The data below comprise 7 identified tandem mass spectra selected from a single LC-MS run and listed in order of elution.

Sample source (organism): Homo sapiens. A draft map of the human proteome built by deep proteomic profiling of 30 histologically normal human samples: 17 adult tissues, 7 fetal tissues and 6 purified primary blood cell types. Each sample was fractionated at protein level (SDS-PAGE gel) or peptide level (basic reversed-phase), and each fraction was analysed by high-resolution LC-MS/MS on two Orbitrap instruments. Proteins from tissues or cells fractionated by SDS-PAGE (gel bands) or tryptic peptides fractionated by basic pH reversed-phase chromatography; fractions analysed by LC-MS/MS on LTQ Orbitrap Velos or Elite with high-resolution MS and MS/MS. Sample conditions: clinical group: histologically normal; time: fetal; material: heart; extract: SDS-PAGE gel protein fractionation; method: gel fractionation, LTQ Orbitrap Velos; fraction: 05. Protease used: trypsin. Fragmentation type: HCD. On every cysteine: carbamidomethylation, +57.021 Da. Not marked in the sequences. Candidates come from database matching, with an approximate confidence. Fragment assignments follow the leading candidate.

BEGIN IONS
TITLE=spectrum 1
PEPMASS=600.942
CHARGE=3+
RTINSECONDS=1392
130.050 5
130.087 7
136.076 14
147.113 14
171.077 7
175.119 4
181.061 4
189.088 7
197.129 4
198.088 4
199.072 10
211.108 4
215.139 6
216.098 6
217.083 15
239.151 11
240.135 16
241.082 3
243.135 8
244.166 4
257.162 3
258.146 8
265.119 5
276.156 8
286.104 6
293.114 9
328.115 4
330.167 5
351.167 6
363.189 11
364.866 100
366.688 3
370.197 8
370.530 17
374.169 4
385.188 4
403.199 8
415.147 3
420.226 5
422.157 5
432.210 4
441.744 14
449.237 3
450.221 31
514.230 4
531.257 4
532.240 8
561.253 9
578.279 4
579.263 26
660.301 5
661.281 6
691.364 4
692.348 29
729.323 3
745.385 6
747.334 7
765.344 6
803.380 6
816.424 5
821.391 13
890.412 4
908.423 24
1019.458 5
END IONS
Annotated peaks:
| m/z | ion |
|---|---|
| 147.113 | y1 |
| 276.156 | y2 |
| 363.189 | y3 |
| 450.221 | y4 |
| 579.263 | y5 |
| 692.348 | y6 |
| 821.391 | y7 |
| 908.423 | y8 |
| 257.162 | b2 |
| 420.226 | b3 |
| 765.344 | b6 |
| 130.087 | y1-NH3 |
| 258.146 | y2-H2O |
| 432.210 | y4-H2O |
| 561.253 | y5-H2O |
| 803.380 | y7-H2O |
| 890.412 | y8-H2O |
| 1019.458 | y9-NH3 |
| 239.151 | b2-H2O |
| 240.135 | b2-NH3 |
| 403.199 | b3-NH3 |
| 531.257 | b4-H2O |
| 532.240 | b4-NH3 |
| 660.301 | b5-H2O |
| 661.281 | b5-NH3 |
| 747.334 | b6-H2O |
| 374.169 | b6-H2O(2+) |
| 189.088 | internal ES-CO |
| 198.088 | internal SQ-H2O |
| 199.072 | internal ES-H2O |
| 215.139 | internal EL-CO |
| 216.098 | internal SQ |
| 217.083 | internal ES |
| 243.135 | internal EL |
| 265.119 | internal YE-CO |
| 293.114 | internal YE |
| 330.167 | internal SEL |
| 422.157 | internal YEE |
| 136.076 | immonium Y |
Leading candidate: QKYEESQSELESSQ[+0.9840]K (prob. 0.99)
Molecular formula: C74H117N19O33; Measured neutral mass: 1799.804 Da

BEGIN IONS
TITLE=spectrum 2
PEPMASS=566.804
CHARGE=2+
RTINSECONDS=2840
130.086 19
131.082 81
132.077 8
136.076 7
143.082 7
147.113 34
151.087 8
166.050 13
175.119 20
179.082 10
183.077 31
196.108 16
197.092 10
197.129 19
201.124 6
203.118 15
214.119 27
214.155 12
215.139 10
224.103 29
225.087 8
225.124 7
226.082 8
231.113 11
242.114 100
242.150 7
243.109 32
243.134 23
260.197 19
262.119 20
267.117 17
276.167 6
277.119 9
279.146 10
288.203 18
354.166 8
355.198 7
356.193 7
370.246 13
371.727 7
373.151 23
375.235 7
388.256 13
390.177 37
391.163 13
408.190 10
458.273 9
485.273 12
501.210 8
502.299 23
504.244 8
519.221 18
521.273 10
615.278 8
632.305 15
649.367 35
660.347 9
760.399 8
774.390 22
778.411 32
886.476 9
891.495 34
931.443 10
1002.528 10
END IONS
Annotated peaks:
| m/z | ion |
|---|---|
| 147.113 | y1 |
| 260.197 | y2 |
| 388.256 | y3 |
| 502.299 | y4 |
| 649.367 | y5 |
| 778.411 | y6 |
| 891.495 | y7 |
| 242.114 | b2 |
| 355.198 | b3 |
| 130.086 | y1-NH3 |
| 370.246 | y3-H2O |
| 485.273 | y4-NH3 |
| 760.399 | y6-H2O |
| 1002.528 | y8-NH3 |
| 224.103 | b2-H2O |
| 225.087 | b2-NH3 |
| 214.119 | a2 |
| 356.193 | internal NQI |
| 373.151 | internal EFN-H2O |
| 390.177 | internal FNQ |
| 391.163 | internal EFN |
| 504.244 | internal LEFN |
| 519.221 | internal EFNQ |
Leading candidate: [+42.0106]-AQLEFNQIK (prob. 0.99)
Molecular formula: C51H81N13O16; Measured neutral mass: 1131.593 Da

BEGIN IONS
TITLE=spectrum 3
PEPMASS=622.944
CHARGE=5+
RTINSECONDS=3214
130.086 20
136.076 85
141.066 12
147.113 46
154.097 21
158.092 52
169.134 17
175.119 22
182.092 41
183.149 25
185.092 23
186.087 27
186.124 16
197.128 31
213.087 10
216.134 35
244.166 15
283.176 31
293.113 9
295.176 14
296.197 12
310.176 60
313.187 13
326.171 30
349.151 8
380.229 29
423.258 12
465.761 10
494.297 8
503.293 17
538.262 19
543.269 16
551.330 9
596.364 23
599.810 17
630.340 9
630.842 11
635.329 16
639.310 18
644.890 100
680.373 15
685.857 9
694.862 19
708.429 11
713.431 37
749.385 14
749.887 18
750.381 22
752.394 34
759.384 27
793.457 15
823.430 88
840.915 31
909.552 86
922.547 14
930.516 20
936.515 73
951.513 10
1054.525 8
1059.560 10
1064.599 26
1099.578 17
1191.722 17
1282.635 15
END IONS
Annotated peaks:
| m/z | ion |
|---|---|
| 175.119 | y1 |
| 503.293 | y4 |
| 713.431 | y6 |
| 909.552 | y8 |
| 1191.722 | y11 |
| 596.364 | y11(2+) |
| 644.890 | y12(2+) |
| 216.134 | b2 |
| 313.187 | b3 |
| 543.269 | b10(2+) |
| 599.810 | b11(2+) |
| 635.329 | b12(2+) |
| 749.385 | b14(2+) |
| 158.092 | y1-NH3 |
| 186.124 | y3-H2O(2+) |
| 295.176 | b3-H2O |
| 823.430 | b8-H2O |
| 283.176 | internal PGK |
| 326.171 | internal LDP |
| 380.229 | internal PPGK |
| 749.887 | b14(2+) iso1 |
Leading candidate: SKPSKPSEPM[+15.9949]LALDPIDPPGKPVPLNITR (prob. 0.90)
Molecular formula: C139H232N36O42S; Source protein: Titin (TTN, Q8WZ42); Measured neutral mass: 3109.684 Da

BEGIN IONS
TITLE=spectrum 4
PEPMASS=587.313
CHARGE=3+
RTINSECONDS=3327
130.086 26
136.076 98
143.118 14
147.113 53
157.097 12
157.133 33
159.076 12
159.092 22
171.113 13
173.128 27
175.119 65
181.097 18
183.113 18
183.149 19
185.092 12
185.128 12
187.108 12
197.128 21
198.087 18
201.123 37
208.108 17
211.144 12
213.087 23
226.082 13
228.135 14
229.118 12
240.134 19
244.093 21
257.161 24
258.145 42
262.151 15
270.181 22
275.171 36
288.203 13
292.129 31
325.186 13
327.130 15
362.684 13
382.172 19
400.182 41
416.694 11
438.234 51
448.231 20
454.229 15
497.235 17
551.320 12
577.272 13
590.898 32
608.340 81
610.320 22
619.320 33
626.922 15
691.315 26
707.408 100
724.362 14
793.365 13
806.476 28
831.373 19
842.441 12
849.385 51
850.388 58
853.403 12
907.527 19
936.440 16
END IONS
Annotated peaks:
| m/z | ion |
|---|---|
| 147.113 | y1 |
| 275.171 | y2 |
| 438.234 | y3 |
| 551.320 | y4 |
| 608.340 | y5 |
| 707.408 | y6 |
| 806.476 | y7 |
| 907.527 | y8 |
| 400.182 | b3 |
| 497.235 | b4 |
| 610.320 | b5 |
| 724.362 | b6 |
| 362.684 | b6(2+) |
| 853.403 | b7 |
| 130.086 | y1-NH3 |
| 258.145 | y2-NH3 |
| 382.172 | b3-H2O |
| 936.440 | b8-H2O |
| 257.161 | a2 |
| 143.118 | internal GL-CO |
| 157.097 | internal VG |
| 171.113 | internal GL |
| 173.128 | internal TV-CO |
| 183.113 | internal TV-H2O |
| 183.149 | internal PL-CO |
| 185.092 | internal DP-CO |
| 201.123 | internal TV |
| 211.144 | internal PL |
| 213.087 | internal DP |
| 226.082 | internal NE-H2O |
| 228.135 | internal LN |
| 244.093 | internal NE |
| 270.181 | internal VGL |
| 292.129 | internal YQ |
| 325.186 | internal PLN |
| 454.229 | internal PLNE |
| 136.076 | immonium Y |
Leading candidate: [+42.0106]-NKDPLNETVVGLYQK (prob. 0.99)
Molecular formula: C78H126N20O26; Measured neutral mass: 1758.917 Da

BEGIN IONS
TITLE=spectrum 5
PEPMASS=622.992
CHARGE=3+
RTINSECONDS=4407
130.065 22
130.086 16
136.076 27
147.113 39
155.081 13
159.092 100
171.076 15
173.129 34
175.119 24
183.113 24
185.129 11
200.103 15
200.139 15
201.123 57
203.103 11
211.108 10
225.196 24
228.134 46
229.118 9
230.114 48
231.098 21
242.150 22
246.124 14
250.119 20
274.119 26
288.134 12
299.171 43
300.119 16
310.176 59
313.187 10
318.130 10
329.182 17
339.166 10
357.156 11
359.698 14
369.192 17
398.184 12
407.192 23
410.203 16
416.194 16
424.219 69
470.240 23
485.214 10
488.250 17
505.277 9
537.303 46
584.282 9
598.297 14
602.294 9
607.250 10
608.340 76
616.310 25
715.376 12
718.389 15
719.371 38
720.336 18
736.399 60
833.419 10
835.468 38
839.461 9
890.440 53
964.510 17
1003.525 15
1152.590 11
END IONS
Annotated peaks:
| m/z | ion |
|---|---|
| 147.113 | y1 |
| 310.176 | y2 |
| 424.219 | y3 |
| 537.303 | y4 |
| 608.340 | y5 |
| 736.399 | y6 |
| 835.468 | y7 |
| 964.510 | y8 |
| 1152.590 | y10 |
| 201.123 | b2 |
| 488.250 | b4 |
| 616.310 | b5 |
| 715.376 | b6 |
| 130.086 | y1-NH3 |
| 407.192 | y3-NH3 |
| 719.371 | y6-NH3 |
| 183.113 | b2-H2O |
| 369.192 | b3-H2O |
| 470.240 | b4-H2O |
| 598.297 | b5-H2O |
| 173.129 | a2 |
| 185.129 | internal AL |
| 200.103 | internal QA |
| 200.139 | internal QV-CO |
| 203.103 | internal TE-CO |
| 211.108 | internal EV-H2O |
| 228.134 | internal QV |
| 229.118 | internal EV |
| 230.114 | internal TQ |
| 231.098 | internal TE |
| 246.124 | internal SW-CO |
| 274.119 | internal SW |
| 288.134 | internal WT |
| 299.171 | internal VQA |
| 300.119 | internal STE-H2O |
| 313.187 | internal QAL |
| 318.130 | internal STE |
| 329.182 | internal TQV |
| 398.184 | internal WTQ-H2O |
| 416.194 | internal WTQ |
| 136.076 | immonium Y |
| 159.092 | immonium W |
Leading candidate: LSWTQVSTEVQALNYK (prob. 0.99)
Molecular formula: C84H131N21O27; Source protein: Titin (TTN, Q8WZ42); Measured neutral mass: 1865.954 Da

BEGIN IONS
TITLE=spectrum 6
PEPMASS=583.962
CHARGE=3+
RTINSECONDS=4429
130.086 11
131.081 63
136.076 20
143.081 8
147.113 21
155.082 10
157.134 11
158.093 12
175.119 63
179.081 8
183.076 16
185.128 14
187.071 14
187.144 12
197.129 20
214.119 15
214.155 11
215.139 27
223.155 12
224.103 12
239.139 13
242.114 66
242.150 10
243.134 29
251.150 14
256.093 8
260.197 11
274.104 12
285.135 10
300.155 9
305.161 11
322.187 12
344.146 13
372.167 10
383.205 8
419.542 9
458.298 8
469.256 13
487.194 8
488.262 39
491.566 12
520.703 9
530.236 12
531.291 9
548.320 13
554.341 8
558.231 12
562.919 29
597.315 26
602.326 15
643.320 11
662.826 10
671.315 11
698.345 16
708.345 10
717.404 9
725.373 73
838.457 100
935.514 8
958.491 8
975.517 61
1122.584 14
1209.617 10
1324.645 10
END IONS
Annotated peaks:
| m/z | ion |
|---|---|
| 175.119 | y1 |
| 322.187 | y2 |
| 469.256 | y3 |
| 597.315 | y4 |
| 725.373 | y5 |
| 838.457 | y6 |
| 975.517 | y7 |
| 488.262 | y7(2+) |
| 1122.584 | y8 |
| 1209.617 | y9 |
| 1324.645 | y10 |
| 662.826 | y10(2+) |
| 698.345 | y11(2+) |
| 242.114 | b2 |
| 158.093 | y1-NH3 |
| 305.161 | y2-NH3 |
| 708.345 | y5-NH3 |
| 958.491 | y7-NH3 |
| 224.103 | b2-H2O |
| 214.119 | a2 |
| 157.134 | internal LA-CO |
| 185.128 | internal LA |
| 187.071 | internal AD |
| 214.155 | internal QL-CO |
| 223.155 | internal HL-CO |
| 242.150 | internal QL |
| 251.150 | internal HL |
| 256.093 | internal ADS-H2O |
| 274.104 | internal ADS |
| 285.135 | internal FH |
| 300.155 | internal LAD |
| 372.167 | internal SFH |
| 487.194 | internal DSFH |
Leading candidate: [+42.0106]-AQLADSFHLQQFFR (prob. 0.99)
Molecular formula: C81H116N22O22; Source protein: Spectrin alpha chain, non-erythrocytic 1 (SPTAN1, Q13813); Measured neutral mass: 1748.864 Da

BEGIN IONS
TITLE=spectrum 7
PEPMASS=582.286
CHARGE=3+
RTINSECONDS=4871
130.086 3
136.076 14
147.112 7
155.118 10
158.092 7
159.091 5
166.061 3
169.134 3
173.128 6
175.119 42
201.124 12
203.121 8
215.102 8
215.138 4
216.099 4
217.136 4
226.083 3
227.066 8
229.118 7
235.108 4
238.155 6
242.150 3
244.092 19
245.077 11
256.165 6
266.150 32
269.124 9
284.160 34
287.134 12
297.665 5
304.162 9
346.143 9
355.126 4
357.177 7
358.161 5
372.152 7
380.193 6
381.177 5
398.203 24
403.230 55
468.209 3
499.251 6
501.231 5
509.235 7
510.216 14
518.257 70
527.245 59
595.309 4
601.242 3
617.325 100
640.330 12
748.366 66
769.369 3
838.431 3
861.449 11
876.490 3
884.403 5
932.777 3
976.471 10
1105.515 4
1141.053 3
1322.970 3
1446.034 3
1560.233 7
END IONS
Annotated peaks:
| m/z | ion |
|---|---|
| 175.119 | y1 |
| 304.162 | y2 |
| 403.230 | y3 |
| 518.257 | y4 |
| 617.325 | y5 |
| 748.366 | y6 |
| 861.449 | y7 |
| 976.471 | y8 |
| 1105.515 | y9 |
| 284.160 | b2 |
| 398.203 | b3 |
| 527.245 | b4 |
| 640.330 | b5 |
| 769.369 | b6 |
| 884.403 | b7 |
| 158.092 | y1-NH3 |
| 287.134 | y2-NH3 |
| 501.231 | y4-NH3 |
| 266.150 | b2-H2O |
| 380.193 | b3-H2O |
| 381.177 | b3-NH3 |
| 509.235 | b4-H2O |
| 510.216 | b4-NH3 |
| 256.165 | a2 |
| 499.251 | a4 |
| 201.124 | internal DL-CO |
| 215.102 | internal VD |
| 216.099 | internal NE-CO |
| 226.083 | internal NE-H2O |
| 227.066 | internal ED-H2O |
| 229.118 | internal DL |
| 244.092 | internal NE |
| 245.077 | internal ED |
| 346.143 | internal MVD |
| 357.177 | internal NEI |
| 358.161 | internal IED |
| 372.152 | internal QNE |
Leading candidate: [+42.0106]-LQNEIEDLMVDVER (prob. 0.99)
Molecular formula: C73H121N19O28S; Measured neutral mass: 1743.836 Da